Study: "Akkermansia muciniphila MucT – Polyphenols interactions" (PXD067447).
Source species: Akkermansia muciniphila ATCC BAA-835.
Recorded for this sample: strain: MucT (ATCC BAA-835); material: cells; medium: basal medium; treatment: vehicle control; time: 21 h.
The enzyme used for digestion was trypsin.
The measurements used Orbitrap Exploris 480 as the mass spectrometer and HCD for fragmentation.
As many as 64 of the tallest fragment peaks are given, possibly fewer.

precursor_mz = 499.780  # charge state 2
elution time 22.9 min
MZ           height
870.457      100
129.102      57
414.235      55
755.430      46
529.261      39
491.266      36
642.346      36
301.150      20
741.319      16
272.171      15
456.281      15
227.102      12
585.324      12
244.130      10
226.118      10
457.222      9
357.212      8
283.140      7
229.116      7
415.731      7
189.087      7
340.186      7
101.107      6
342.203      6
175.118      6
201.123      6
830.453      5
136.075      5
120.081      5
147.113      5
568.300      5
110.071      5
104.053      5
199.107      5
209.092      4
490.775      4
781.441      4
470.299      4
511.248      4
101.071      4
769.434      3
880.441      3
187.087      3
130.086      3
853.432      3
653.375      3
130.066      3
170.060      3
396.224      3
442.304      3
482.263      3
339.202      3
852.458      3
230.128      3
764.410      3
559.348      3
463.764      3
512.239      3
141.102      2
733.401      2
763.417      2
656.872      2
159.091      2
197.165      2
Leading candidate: KDLLDIN[Ammonia-loss]GK
P(correct): 0.75
Observed mass: 997.545 Da
Fragment annotation: a1 at 101.107 | y1-H2O at 129.102 | y1-NH3 at 130.086 | y1 at 147.113 | y4-NH3²⁺ at 199.107 | internal-DL-CO at 201.123 | b2-H2O at 226.118 | b2-NH3 at 227.102 | internal-DL at 229.116 | b2 at 244.130 | y3-H2O at 283.140 | y3 at 301.150 | b3-H2O at 339.202 | b3-NH3 at 340.186 | internal-DLL at 342.203 | b3 at 357.212 | y4-H2O at 396.224 | y4 at 414.235 | a4 at 442.304 | b4 at 470.299 | precursor-H2O²⁺ at 490.775 | precursor-NH3²⁺ at 491.266 | y5-H2O at 511.248 | y5-NH3 at 512.239 | y5 at 529.261 | b5-NH3 at 568.300 | b5 at 585.324 | y6 at 642.346 | y7 at 755.430 | y8-NH3 at 853.432 | y8 at 870.457